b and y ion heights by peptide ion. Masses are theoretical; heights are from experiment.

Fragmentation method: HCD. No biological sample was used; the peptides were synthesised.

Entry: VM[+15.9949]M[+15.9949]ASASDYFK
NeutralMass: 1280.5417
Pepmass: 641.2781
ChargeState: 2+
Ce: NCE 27
ions:
  147.113: 15  # y1
  247.111: 80  # b2
  294.181: 19  # y2
  330.155: 10  # y5^2
  394.146: 24  # b3
  457.245: 19  # y3
  465.184: 14  # b4
  518.226: 10  # y9^2
  552.216: 4  # b5
  572.271: 7  # y4
  591.744: 100  # y10^2
  623.253: 3  # b6
  659.304: 17  # y5
  730.341: 19  # y6
  817.373: 50  # y7
  825.312: 5  # b8
  888.410: 46  # y8
  988.375: 2  # b9
  1035.445: 79  # y9
  1182.481: 3  # y10

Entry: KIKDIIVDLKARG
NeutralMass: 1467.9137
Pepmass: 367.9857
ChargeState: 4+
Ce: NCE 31
ions:
  216.140: 10  # y4^2
  232.140: 5  # y2
  242.186: 13  # b2
  243.158: 3  # b4^2
  272.682: 95  # y5^2
  291.184: 4  # y8^3
  299.700: 3  # b5^2
  303.178: 100  # y3
  330.195: 21  # y6^2
  356.242: 3  # b6^2
  379.730: 41  # y7^2
  409.919: 4  # y11^3
  431.272: 90  # y4
  436.272: 20  # y8^2
  485.308: 5  # b4
  544.357: 23  # y5
  550.327: 7  # y10^2
  598.392: 8  # b5
  614.375: 6  # y11^2
  659.383: 42  # y6
  711.476: 8  # b6
  758.452: 17  # y7
  871.536: 4  # y8

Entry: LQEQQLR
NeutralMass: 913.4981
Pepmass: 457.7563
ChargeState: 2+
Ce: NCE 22
ions:
  175.119: 6  # y1
  242.150: 45  # b2
  288.203: 4  # y2
  371.193: 6  # b3
  401.214: 19  # y6^2
  416.262: 6  # y3
  499.251: 2  # b4
  544.320: 14  # y4
  627.310: 1  # b5
  673.363: 100  # y5
  740.394: 2  # b6
  801.421: 9  # y6

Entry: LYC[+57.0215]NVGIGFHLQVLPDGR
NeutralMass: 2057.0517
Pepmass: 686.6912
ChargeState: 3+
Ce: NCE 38
ions:
  175.119: 18  # y1
  232.140: 100  # y2
  277.155: 16  # b2
  347.167: 3  # y3
  437.185: 7  # b3
  444.220: 46  # y4
  517.791: 13  # y9^2
  551.228: 2  # b4
  557.304: 29  # y5
  619.836: 6  # y11^2
  650.297: 3  # b5
  656.373: 30  # y6
  676.378: 4  # y12^2
  704.888: 15  # y13^2
  754.423: 9  # y14^2
  784.431: 45  # y7
  811.444: 4  # y15^2
  891.459: 3  # y16^2
  897.515: 48  # y8
  1034.574: 22  # y9
  1181.643: 6  # y10
  1238.664: 22  # y11
  1351.748: 3  # y12
  1408.770: 10  # y13

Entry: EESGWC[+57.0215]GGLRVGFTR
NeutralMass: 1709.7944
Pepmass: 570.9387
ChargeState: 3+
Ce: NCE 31
ions:
  175.119: 5  # y1
  259.092: 7  # b2
  368.217: 2  # y6^2
  424.759: 1  # y7^2
  453.269: 5  # y8^2
  480.257: 2  # y4
  481.780: 40  # y9^2
  561.795: 100  # y10^2
  579.325: 2  # y5
  654.835: 26  # y11^2
  683.346: 33  # y12^2
  726.862: 65  # y13^2
  791.383: 4  # y14^2

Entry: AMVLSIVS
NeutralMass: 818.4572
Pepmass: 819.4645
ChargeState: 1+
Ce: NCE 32
ions:
  203.085: 53  # b2
  205.118: 9  # y2
  302.153: 100  # b3
  415.237: 24  # b4
  502.269: 31  # b5
  615.353: 9  # b6
  714.422: 4  # b7

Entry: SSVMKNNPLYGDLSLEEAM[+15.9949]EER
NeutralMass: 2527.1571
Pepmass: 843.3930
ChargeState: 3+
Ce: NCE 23
ions:
  175.119: 18  # y1
  274.140: 7  # b3
  304.162: 11  # y2
  381.184: 4  # b7^2
  405.180: 7  # b4
  429.711: 25  # b8^2
  433.204: 14  # y3
  486.253: 18  # b9^2
  511.727: 11  # y8^2
  555.243: 7  # y9^2
  567.784: 18  # b10^2
  580.240: 21  # y4
  596.295: 4  # b11^2
  611.785: 7  # y10^2
  651.277: 36  # y5
  653.808: 46  # b12^2
  697.809: 7  # y12^2
  710.350: 18  # b13^2
  753.867: 18  # b14^2
  761.361: 43  # b7
  779.341: 11  # y13^2
  780.319: 57  # y6
  810.409: 11  # b15^2
  835.883: 4  # y14^2
  874.930: 14  # b16^2
  884.409: 14  # y15^2
  909.362: 100  # y7
  939.451: 7  # b17^2
  971.498: 36  # b9
  1022.446: 54  # y8
  1048.487: 4  # b19^2
  1109.478: 79  # y9
  1128.020: 7  # y19^2
  1134.561: 21  # b10
  1222.562: 11  # y10
  1306.610: 18  # b12
  1337.589: 4  # y11
  1394.610: 32  # y12
  1419.694: 7  # b13
  1557.674: 14  # y13

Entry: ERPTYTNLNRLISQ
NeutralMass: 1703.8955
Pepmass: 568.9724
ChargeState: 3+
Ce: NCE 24
ions:
  147.076: 27  # y1
  234.108: 67  # y2
  286.151: 2  # b2
  347.193: 3  # y3
  374.685: 3  # b6^2
  422.256: 2  # y7^2
  431.706: 3  # b7^2
  484.251: 2  # b4
  488.248: 4  # b8^2
  616.378: 3  # y5
  623.320: 7  # b10^2
  647.315: 6  # b5
  679.862: 16  # b11^2
  730.421: 16  # y6
  736.404: 100  # b12^2
  748.362: 4  # b6
  779.920: 29  # b13^2
  843.505: 4  # y7
  862.405: 9  # b7
  957.548: 3  # y8